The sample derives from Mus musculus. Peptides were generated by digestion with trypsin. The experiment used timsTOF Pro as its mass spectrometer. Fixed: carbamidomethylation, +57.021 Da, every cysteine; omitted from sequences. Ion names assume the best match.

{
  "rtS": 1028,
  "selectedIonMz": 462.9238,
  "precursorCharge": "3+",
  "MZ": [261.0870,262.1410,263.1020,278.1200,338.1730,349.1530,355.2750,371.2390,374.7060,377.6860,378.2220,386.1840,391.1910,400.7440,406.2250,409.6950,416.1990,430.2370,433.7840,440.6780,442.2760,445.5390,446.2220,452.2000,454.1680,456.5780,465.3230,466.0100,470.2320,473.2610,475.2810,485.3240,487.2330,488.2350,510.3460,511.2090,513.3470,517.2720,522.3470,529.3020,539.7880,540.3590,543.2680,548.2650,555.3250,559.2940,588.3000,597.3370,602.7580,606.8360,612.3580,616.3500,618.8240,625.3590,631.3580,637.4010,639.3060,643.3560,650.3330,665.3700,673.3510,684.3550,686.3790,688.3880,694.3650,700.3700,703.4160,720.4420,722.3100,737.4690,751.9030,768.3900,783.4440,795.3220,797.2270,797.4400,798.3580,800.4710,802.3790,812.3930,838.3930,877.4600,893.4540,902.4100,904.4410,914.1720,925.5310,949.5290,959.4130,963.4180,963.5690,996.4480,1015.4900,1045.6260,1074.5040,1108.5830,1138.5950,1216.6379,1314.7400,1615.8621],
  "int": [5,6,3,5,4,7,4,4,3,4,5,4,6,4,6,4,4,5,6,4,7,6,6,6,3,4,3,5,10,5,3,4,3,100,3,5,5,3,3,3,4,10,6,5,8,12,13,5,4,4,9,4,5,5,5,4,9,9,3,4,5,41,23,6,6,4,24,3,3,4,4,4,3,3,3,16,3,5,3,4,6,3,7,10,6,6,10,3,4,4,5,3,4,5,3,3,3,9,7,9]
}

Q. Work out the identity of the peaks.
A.
- y2+, 262.1410
- y4+, 488.2350
- y6+, 684.3550
- y7+, 797.4400
- y8+, 925.5310
- y10++, 555.3250
- y11++, 612.3580
- b3+, 349.1530
- b6+, 703.4160
- b7+, 800.4710
- b7++, 400.7440
- y4-H2O+, 470.2320
- b2-NH3+, 261.0870
- b6-NH3+, 686.3790
- b7-NH3+, 783.4440
- b10-NH3+, 1108.5830

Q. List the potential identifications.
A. YNALKIPVPEDK [0.99]

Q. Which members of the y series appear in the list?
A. y2, y4, y6, y7, y8, y10 and y11.

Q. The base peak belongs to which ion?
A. That peak, m/z 488.2350, is y4+: the last 4 residues (PEDK), charge 1+.

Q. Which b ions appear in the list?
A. b3, b6 and b7.